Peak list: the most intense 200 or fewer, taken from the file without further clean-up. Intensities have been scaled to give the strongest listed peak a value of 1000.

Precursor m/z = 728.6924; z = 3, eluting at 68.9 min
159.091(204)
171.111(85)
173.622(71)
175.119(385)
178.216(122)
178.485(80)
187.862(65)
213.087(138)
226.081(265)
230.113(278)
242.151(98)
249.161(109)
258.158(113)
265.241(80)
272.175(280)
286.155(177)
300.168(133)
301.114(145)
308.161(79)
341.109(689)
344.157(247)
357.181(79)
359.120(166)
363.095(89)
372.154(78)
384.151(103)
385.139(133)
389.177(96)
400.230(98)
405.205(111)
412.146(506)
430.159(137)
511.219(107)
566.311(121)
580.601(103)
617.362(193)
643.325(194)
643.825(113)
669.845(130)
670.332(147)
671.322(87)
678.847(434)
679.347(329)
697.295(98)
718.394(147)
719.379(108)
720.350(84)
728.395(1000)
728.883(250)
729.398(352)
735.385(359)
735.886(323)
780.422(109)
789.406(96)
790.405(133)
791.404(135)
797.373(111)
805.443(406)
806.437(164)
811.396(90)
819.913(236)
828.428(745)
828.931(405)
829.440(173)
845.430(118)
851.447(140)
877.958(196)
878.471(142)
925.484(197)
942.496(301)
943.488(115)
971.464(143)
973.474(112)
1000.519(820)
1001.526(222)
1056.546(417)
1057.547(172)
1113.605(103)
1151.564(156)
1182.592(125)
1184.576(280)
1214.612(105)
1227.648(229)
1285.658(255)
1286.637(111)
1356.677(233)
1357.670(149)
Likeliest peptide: ENDAVWLATQNHSTLVTER (99%)
Formula: C93H146N28O33
Precursor mass error: -2.4 ppm
Intensity explained: 57%
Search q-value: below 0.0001
Peak identities:
y1 +R: 175.119
y3 +TE: 405.205
y5 +LV: 617.362
y7 +ST: 805.443
y8 +H: 942.496
y9 +N: 1056.546
y11 +TQ: 1285.658
y11++: 643.325
y12 +A: 1356.677
y12++: 678.847
y13++ +L: 735.385
y14++ +W: 828.428
y15++ +V: 877.958
b3 +END: 359.120
b4 +A: 430.159
y2-H2O: 286.155
y8-NH3: 925.484
y12-H2O++: 669.845
y12-NH3++: 670.332
y14-NH3++: 819.913
b2-H2O: 226.081
b3-H2O: 341.109
b4-H2O: 412.146
b5-H2O: 511.219
b6-H2O: 697.295
AV internal: 171.111
TQ internal: 230.113
WL-CO internal: 272.175
WL internal: 300.168
NDA internal: 301.114
TQN internal: 344.157
Imm-W: 159.091
y11++ 13C: 643.825
y12++ 13C: 679.347
y13++ 13C: 735.886
y14++ 13C: 828.931
y14++ 13C2: 829.440
y9 13C: 1057.547
y12 13C: 1357.670

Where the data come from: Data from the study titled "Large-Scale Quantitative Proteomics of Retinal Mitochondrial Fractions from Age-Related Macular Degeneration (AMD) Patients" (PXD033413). The sample material stems from Homo sapiens. Recorded for this sample: material: retinal pigment epithelium, organelle-enriched fraction; clinical group: no AMD (Minnesota Grading System stage 1). Protease for the digest: trypsin. Data acquired on Orbitrap Fusion Lumos.